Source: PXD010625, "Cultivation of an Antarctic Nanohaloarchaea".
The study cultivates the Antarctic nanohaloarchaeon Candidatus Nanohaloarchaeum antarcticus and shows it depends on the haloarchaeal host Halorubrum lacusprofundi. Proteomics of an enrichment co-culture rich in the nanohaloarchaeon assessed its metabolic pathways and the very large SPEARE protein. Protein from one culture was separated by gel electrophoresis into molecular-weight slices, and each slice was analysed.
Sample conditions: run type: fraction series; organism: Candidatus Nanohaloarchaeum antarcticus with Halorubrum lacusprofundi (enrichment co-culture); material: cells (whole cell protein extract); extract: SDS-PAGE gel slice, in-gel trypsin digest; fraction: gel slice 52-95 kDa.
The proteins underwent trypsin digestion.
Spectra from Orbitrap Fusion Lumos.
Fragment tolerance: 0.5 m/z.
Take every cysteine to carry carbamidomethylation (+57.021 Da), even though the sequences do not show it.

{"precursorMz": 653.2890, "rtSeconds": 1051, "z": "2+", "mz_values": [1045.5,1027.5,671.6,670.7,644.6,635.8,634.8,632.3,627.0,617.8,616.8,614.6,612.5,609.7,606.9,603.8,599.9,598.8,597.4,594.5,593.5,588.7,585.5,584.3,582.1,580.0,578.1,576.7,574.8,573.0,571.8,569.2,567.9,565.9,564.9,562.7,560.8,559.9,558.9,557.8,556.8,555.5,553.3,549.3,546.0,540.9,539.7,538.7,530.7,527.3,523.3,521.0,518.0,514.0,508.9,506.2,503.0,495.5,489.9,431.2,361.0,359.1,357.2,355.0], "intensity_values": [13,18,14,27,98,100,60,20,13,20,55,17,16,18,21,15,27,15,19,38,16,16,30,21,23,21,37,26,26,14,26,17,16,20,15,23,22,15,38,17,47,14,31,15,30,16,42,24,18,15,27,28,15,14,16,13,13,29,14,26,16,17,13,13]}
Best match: EADDKDHYANK (0.99)
Chemical formula: C54H80N16O22
Error: +0.1 ppm
Share of listed intensity explained: 15%
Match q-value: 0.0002
Precursor neutral mass: 1304.563 Da
Residues whose order the peaks leave open: E1-A2, K5-D6, Y8-A9, N10-K11
Fragment annotation: 431.2 -> b(4); 495.5 -> y(4); 553.3 -> y(9)++; 632.3 -> y(5); 644.6 -> parent-H2O++; 1027.5 -> b(9)-H2O; 1045.5 -> b(9)